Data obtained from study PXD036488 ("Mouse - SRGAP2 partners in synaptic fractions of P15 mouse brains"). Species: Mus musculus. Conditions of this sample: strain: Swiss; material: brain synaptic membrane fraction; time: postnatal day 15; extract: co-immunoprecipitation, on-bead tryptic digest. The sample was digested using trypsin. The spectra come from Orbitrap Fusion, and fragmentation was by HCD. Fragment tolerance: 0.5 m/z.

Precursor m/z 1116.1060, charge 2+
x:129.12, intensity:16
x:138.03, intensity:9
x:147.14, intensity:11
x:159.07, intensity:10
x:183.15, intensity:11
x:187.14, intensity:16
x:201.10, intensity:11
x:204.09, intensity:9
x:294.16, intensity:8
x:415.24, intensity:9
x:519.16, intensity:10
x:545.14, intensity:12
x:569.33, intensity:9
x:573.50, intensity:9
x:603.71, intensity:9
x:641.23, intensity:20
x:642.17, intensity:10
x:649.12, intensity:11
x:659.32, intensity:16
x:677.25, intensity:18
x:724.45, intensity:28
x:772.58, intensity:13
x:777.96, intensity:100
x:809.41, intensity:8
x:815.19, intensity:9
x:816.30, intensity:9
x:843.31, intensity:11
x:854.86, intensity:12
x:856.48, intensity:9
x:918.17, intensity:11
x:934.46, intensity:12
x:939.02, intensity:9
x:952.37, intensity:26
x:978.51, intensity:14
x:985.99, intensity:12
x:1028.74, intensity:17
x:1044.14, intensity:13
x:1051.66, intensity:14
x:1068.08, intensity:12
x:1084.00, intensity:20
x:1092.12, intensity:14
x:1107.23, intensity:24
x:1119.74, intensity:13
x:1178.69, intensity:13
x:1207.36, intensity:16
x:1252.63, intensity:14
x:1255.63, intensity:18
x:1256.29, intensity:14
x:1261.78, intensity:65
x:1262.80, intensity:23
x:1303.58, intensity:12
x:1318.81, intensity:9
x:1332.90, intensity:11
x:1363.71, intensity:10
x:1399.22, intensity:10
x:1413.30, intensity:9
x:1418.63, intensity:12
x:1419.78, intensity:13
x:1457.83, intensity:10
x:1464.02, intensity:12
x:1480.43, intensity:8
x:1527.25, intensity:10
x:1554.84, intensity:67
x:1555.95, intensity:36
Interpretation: SSSGEAGTPPVPIVVEPARPGVK
Posterior probability: 0.90
Mods: none; Formula: C98H163N27O32; Explained intensity: 46%; Taxon: Mus musculus; Precursor neutral mass: 2230.197 Da
Peak annotations: y1-H2O = 129.12, y1 = 147.14, b6 = 519.16, b8-H2O = 659.32, b8 = 677.25, y7 = 724.45, y15 2+ = 777.96, a10 = 843.31, b11-H2O or y9 = 952.37, y10 = 1051.66, p-H2O 2+ = 1107.23, y12 = 1261.78, y12 13C = 1262.80, y14 = 1457.83, y15 = 1554.84, y15 13C = 1555.95